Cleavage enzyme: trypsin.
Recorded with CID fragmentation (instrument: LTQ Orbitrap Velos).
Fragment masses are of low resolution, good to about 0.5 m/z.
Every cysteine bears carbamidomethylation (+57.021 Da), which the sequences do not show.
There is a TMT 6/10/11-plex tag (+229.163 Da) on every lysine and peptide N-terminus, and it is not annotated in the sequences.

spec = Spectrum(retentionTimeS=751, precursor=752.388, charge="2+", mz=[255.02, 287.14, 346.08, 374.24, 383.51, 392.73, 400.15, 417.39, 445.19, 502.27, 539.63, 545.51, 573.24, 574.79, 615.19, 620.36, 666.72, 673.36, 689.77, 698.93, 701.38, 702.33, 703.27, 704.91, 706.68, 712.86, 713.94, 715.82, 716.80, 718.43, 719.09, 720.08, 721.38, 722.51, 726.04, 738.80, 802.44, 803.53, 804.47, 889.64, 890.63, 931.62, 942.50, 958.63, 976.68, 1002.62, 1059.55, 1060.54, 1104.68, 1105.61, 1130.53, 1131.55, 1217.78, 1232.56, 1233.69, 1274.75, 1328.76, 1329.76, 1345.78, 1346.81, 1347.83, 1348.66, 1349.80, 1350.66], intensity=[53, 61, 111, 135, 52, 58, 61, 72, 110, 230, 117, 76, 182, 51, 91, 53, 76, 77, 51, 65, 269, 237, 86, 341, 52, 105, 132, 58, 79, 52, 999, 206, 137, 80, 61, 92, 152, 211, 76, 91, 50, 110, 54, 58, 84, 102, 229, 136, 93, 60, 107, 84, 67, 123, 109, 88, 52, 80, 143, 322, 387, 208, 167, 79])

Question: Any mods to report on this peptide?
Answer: No.

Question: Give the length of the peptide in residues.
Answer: It contains 13 residues.

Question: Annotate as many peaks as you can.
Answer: y3 at 400.15 | y5 at 615.19 | y6 at 702.33 | y7 at 803.53 | y9 at 1002.62 | y10 at 1059.55 | y11 at 1130.53 | b1 at 287.14 | b2 at 374.24 | b3 at 445.19 | b4 at 502.27 | b5 at 573.24 | b6 at 701.38 | b7 at 802.44 | b10 at 1104.68 | b11 at 1232.56 | b12 at 1329.76 | a2 at 346.08 | a3 at 417.39 | a6 at 673.36 | y6 13C at 703.27 | y7 13C at 804.47 | y10 13C at 1060.54 | b10 13C at 1105.61 | y11 13C at 1131.55 | b11 13C at 1233.69

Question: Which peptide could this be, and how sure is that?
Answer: GSAGAQTSSQQPR - very strong, 99%

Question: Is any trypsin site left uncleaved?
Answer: No, none.

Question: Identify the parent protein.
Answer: RNA helicase (PCAL00307_LOCUS13473, A0A7S3ZYK6), residues 65 to 77 (not unique: other genes encoding it, 4).

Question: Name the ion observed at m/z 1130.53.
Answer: m/z 1130.53 is y11: the last 11 residues (AGAQTSSQQPR), charge 1+.